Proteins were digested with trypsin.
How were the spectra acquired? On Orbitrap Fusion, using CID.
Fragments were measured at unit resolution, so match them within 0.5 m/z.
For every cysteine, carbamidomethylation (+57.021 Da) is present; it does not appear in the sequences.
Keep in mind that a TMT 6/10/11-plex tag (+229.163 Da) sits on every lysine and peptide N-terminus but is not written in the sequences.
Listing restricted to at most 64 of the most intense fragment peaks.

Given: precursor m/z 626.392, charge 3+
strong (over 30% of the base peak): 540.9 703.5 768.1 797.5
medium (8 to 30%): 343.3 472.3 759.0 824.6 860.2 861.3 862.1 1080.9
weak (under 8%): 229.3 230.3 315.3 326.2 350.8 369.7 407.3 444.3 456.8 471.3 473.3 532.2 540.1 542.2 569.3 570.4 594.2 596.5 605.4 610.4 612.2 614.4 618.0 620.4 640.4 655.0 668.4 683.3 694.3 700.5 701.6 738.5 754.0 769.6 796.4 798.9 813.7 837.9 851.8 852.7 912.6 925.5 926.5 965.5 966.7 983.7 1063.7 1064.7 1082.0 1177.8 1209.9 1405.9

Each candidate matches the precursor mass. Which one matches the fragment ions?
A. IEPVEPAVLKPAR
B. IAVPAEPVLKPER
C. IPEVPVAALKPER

A.

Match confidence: very high, 99%
Assigned peaks: 315.3 a1 | 326.2 y3-NH3 | 343.3 b1 or y3 | 407.3 y5++ | 444.3 a2 | 456.8 y6++ | 472.3 b2 | 473.3 b2 isotope | 540.9 y8++ | 569.3 b3 | 596.5 y9-H2O++ | 605.4 y9++ | 620.4 p-H2O+++ | 668.4 b4 | 700.5 y4 | 701.6 y4 isotope | 703.5 y11++ | 759.0 b10-H2O++ or y12-H2O++ | 768.1 y12++ or b10++ | 797.5 b5 | 813.7 y5 | 912.6 y6 | 965.5 b7 | 966.7 b7 isotope | 983.7 y7 | 1080.9 y8 | 1082.0 y8 isotope | 1177.8 b9 | 1405.9 y11